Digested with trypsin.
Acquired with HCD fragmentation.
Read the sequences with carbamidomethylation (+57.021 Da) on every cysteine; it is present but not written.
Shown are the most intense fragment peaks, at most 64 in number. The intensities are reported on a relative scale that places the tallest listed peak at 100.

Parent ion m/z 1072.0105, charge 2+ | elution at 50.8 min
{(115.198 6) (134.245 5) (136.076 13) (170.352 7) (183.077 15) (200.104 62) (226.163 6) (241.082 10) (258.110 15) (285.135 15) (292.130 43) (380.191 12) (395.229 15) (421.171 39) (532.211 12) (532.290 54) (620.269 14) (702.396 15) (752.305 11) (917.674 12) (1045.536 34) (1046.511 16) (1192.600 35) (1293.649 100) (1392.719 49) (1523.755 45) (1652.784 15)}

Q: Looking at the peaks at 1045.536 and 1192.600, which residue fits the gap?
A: The two peaks differ by 147.064; this matches phenylalanine (F), residue mass 147.068.

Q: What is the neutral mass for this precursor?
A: 2142.006 Da, calculated as (m/z − 1.00728) × 2.

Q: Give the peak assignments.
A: 136.08 -> immonium Y, 183.08 -> b(2)-NH3, 200.10 -> b(2), 258.11 -> QE internal, 285.14 -> HF internal, 292.13 -> QY internal, 395.23 -> y(3), 421.17 -> YQE internal, 532.29 -> y(4), 620.27 -> b(5), 702.40 -> y(6), 1045.54 -> y(9), 1192.60 -> y(10), 1293.65 -> y(11), 1392.72 -> y(12), 1523.76 -> y(13), 1652.78 -> y(14)

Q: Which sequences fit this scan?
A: AQYQEMVTFEDVAVHFTK (prob. 99%)

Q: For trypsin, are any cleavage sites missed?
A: Missed sites: 0.

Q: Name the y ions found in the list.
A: y3, y4, y6, y9, y10, y11, y12, y13 and y14.

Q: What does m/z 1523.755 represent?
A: Peak at m/z 1523.755, assigned y(13): the last 13 residues (MVTFEDVAVHFTK), charge 1+.

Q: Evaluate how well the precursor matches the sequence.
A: We calculate m/z 1072.0119, so the error is -1.3 ppm.